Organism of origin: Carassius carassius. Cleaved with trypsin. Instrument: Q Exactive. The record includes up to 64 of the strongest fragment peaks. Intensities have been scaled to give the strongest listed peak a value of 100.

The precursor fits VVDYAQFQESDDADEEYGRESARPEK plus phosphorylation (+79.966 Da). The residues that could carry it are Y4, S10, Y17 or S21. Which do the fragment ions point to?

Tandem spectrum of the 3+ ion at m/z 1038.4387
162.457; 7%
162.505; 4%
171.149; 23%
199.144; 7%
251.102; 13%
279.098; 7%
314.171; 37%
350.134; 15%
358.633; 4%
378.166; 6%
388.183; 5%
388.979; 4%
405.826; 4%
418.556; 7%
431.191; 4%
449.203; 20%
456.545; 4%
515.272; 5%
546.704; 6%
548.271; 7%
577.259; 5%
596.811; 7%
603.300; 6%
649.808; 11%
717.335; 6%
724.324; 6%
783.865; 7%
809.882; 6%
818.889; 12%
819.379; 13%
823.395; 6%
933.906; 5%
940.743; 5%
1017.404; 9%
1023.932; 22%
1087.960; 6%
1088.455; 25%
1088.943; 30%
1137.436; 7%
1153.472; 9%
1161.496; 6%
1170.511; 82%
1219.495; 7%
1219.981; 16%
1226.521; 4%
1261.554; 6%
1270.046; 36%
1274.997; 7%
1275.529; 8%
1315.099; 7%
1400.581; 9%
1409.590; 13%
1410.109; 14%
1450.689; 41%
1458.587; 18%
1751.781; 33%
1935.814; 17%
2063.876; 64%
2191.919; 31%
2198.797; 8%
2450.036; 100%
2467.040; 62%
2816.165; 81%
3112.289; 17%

Looking at b5 at 548.271, y17++ at 1017.404 and y20++ at 1219.495, the match is with S10, not with Y4. What is seen for y14++ at 818.889, y12 at 1450.689 and y15 at 1751.781 fits S10 and does not fit Y17. With the modification on S10 there is a fit to y14++ at 818.889, y12 at 1450.689 and y15 at 1751.781; with it on S21 there is not. Modification site S10, peptide VVDYAQFQES(ph)DDADEEYGRESARPEK.

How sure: 0.99
Ions assigned:
y9++ 515.272
y10++ 596.811
y12 1450.689
y14++ 818.889
y15 1751.781
y16++ 933.906
y17++ 1017.404
y20++ 1219.495
y23++ 1400.581
b2 199.144
b3 314.171
b5 548.271
b7 823.395
y12-NH3++ 717.335
y14-H2O++ 809.882
y17-H3PO4 1935.814
y19-NH3++ 1137.436
y20-H3PO4++ 1170.511
y21-NH3++ 1274.997
y22-H3PO4++ 1270.046
a2 171.149
internal-DYA 350.134
internal-VDY 378.166
internal-VDYA 449.203